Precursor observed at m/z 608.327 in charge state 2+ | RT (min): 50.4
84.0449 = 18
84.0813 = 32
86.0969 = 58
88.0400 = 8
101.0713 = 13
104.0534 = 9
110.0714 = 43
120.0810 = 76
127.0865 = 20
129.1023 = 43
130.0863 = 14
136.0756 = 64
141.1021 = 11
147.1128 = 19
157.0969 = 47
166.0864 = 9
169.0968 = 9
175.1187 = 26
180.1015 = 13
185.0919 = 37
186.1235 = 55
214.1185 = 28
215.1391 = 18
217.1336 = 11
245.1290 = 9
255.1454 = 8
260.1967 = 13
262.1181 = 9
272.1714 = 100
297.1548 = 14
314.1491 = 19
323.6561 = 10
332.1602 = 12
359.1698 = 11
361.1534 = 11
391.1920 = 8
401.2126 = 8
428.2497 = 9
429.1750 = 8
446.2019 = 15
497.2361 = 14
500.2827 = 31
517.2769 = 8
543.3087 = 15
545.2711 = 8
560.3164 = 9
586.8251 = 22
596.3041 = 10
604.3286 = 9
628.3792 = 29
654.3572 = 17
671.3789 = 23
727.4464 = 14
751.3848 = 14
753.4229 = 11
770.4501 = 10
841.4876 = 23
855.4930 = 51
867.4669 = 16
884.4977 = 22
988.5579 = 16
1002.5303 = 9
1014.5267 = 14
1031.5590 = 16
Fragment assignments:
  147.1128 y1
  260.1967 y2
  855.4930 y8
  428.2497 y8²⁺
  1002.5303 y9
  214.1185 b2
  361.1534 b3
  129.1023 y1-H2O
  130.0863 y1-NH3
  297.1548 b3-CH4SO
  186.1235 a2
  497.2361 internal PDVNA
  596.3041 internal PDVNAV
  84.0813 imm(K-NH3)
  86.0969 imm(L/I)
  88.0400 imm(D)
  104.0534 imm(M)
Assignment: NVM[+15.9949]PDVNAVLK
Confidence in the match: very likely, 90%
PTMs: oxidation on M3
Calculated monoisotopic mass: 1214.6329 Da
Backbone bonds with an ion: 4 of 10
Organism: Dreissena polymorpha
Observed mass: 1214.639 Da
Order taken from the database: N1-V2, P4-V9

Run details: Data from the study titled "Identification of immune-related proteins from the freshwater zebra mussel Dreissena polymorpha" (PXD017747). organism=Dreissena polymorpha. Digest: trypsin. Acquired on Q Exactive HF.